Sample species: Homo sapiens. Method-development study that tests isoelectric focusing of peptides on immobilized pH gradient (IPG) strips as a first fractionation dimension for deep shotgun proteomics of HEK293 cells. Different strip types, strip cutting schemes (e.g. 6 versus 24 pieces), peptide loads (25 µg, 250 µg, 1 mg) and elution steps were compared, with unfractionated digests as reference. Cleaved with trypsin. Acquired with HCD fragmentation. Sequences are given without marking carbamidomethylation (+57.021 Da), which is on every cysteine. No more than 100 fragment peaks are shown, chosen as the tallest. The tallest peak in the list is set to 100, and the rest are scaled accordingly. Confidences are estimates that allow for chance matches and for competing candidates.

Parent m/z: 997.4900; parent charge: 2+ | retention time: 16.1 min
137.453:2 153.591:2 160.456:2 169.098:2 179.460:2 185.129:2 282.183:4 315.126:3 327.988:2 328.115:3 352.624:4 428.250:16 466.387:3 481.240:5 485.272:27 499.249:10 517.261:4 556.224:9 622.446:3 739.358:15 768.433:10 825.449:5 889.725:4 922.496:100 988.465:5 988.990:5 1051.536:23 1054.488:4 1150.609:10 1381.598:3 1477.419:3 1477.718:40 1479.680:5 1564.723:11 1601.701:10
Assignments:
* 185.129 = b2
* 328.115 = internal PDD
* 428.250 = y4
* 485.272 = y5
* 499.249 = b6-H2O
* 517.261 = b6
* 556.224 = internal PDDVQ[+0.9840]
* 739.358 = y15^2+
* 768.433 = y8
* 825.449 = y9
* 922.496 = y10
* 988.465 = precursor-H2O^2+
* 988.990 = precursor-NH3^2+
* 1051.536 = y11
* 1054.488 = b11-H2O
* 1150.609 = y12
* 1477.718 = y15
* 1564.723 = y16
Putative IDs:
1) ALSGTSPDDVQ[+0.9840]PGPSVGPPSK, 0.99
Molecular formula: C85H136N22O33; Precursor mass error: +0.7 ppm; Explained intensity: 84%; Backbone bonds with an ion: 10 of 20; Observed mass: 1992.965 Da; Residues the ladder does not order: A1-L2, S3-T5, P7-D9, P14-V16, P18-K21